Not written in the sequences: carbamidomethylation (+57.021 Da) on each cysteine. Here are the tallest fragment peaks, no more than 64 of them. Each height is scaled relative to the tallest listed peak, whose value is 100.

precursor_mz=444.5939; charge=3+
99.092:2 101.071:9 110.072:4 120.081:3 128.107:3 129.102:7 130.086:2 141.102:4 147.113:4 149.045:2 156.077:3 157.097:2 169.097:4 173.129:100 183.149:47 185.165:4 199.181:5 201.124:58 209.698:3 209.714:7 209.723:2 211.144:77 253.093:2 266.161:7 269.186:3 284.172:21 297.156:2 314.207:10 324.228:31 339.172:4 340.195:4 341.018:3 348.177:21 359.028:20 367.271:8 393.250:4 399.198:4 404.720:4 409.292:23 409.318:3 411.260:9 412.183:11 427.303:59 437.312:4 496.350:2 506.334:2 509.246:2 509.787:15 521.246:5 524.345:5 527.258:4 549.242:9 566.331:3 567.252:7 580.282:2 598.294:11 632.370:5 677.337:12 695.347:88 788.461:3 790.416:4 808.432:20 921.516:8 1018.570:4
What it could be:
- TVIPLLPAQDHK	99%
Modified residues: none; Molecular formula: C61H102N16O17; Monoisotopic mass: 1330.7609 Da; Error: -0.8 ppm; Explained intensity: 79%; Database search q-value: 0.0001; Protein's organism: Synechocystis sp.; Precursor neutral mass: 1330.760 Da
Ions assigned:
101.071: imm Q
110.072: imm H
129.102: y_1-H2O
130.086: y_1-NH3
141.102: internal PA-CO
147.113: y_1
169.097: internal PA
173.129: a_2
183.149: internal IP-CO
201.124: b_2
211.144: internal IP
253.093: internal DH
266.161: y_2-H2O
284.172: y_2
297.156: internal PAQ
314.207: b_3
324.228: internal IPL
339.172: y_6-H2O 2+
340.195: y_9 3+
348.177: y_6 2+
393.250: b_4-H2O
399.198: y_3
404.720: y_7 2+
411.260: b_4
412.183: internal PAQD
437.312: internal IPLL
496.350: a_5
506.334: b_5-H2O
509.246: y_4-H2O
509.787: y_9 2+
524.345: b_5
527.258: y_4
549.242: internal PAQDH
566.331: y_10 2+
580.282: y_5-H2O
598.294: y_5
677.337: y_6-H2O
695.347: y_6
790.416: y_7-H2O
808.432: y_7
921.516: y_8
1018.570: y_9

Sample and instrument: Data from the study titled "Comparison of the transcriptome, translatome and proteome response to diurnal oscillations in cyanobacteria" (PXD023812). The sample comes from Synechocystis sp. PCC 6803 substr. GT-I. Conditions of this sample: strain: PCC 6803 substrain GT-I; material: cells; medium: BG-11; setting: turbidostat photobioreactor, artificial day-night light regime, 7% CO2. Enzyme: trypsin. Spectra were recorded on Q Exactive HF using HCD fragmentation.